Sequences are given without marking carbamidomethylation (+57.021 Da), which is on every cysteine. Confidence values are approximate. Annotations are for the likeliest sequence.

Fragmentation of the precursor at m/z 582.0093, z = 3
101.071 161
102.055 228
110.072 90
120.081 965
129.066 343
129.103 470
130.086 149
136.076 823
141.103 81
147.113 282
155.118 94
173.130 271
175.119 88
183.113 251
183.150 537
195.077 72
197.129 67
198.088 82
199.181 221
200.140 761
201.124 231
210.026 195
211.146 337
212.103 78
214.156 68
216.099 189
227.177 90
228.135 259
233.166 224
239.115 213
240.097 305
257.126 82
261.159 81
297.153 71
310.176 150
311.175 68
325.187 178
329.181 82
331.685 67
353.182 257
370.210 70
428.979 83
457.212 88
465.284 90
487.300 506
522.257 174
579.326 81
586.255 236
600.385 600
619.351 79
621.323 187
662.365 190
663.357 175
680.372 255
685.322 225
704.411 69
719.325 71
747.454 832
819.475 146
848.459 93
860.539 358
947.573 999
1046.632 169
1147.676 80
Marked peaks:
  147.113 y1
  487.300 y4
  600.385 y5
  747.454 y6
  860.539 y7
  947.573 y8
  1046.632 y9
  1147.676 y10
  257.126 b2
  370.210 b3
  129.103 y1-H2O
  130.086 y1-NH3
  239.115 b2-H2O
  240.097 b2-NH3
  353.182 b3-NH3
  465.284 b4-H2O
  579.326 b5-H2O
  680.372 b6-H2O
  101.071 a1
  173.130 int(TV-CO)
  183.113 int(TV-H2O)
  198.088 int(NT-H2O)
  199.181 int(II-CO)
  200.140 int(IN-CO)
  201.124 int(TV)
  216.099 int(NT)
  227.177 int(II)
  228.135 int(IN)
  233.166 int(LF-CO)
  261.159 int(LF)
  311.175 int(INT-H2O)
  329.181 int(INT)
  120.081 immonium F
Ranking:
1. QQIINTVSLFISRPK (prob. 0.99)
Chemical formula: C79H134N22O22; Theoretical neutral mass: 1743.0043 Da; Precursor error: +1.0 ppm; Source protein: Protein MROH8 (MROH8, Q9H579); Taxon: Homo sapiens; Measured neutral mass: 1743.006 Da

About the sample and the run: Origin (species): Homo sapiens. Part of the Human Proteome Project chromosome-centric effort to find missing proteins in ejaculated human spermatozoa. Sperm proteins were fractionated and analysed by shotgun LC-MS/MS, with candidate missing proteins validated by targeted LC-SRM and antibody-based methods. Sample conditions: material: ejaculated spermatozoa. Digestion enzyme: trypsin. Fragmentation = HCD.